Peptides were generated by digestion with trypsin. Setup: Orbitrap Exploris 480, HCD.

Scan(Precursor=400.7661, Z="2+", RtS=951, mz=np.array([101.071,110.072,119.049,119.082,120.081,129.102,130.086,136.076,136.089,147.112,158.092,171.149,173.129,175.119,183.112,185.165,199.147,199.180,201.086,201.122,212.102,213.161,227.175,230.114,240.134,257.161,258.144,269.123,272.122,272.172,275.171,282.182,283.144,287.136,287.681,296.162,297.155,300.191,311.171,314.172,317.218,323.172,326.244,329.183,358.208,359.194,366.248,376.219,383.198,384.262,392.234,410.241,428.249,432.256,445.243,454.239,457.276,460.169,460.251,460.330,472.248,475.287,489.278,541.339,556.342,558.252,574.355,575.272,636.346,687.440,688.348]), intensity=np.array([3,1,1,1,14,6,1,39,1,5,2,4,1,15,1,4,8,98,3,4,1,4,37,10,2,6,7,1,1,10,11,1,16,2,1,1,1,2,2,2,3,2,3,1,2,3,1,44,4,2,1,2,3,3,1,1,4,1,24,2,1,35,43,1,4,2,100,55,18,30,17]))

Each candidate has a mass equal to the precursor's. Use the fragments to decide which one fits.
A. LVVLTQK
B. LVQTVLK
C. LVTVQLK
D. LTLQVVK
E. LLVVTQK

Answer: E

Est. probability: 99%
Interpreted peaks:
Imm-Q 101.071
y1-H2O 129.102
y1-NH3 130.086
y1 147.112
internal VT-CO 173.129
internal VT-H2O 183.112
internal LV-CO 185.165
a2 199.180
internal VT 201.122
internal TQ-H2O 212.102
internal LV 213.161
b2 227.175
internal TQ 230.114
y2-H2O 257.161
y2-NH3 258.144
y2 275.171
internal VVT-H2O 282.182
y5(2+) 287.681
internal VVT 300.191
internal VTQ-H2O 311.171
b3 326.244
internal VTQ 329.183
y3-H2O 358.208
y3-NH3 359.194
y3 376.219
internal VVTQ 428.249
y4-H2O 457.276
y4 475.287
y5-H2O 556.342
y5 574.355
y6 687.440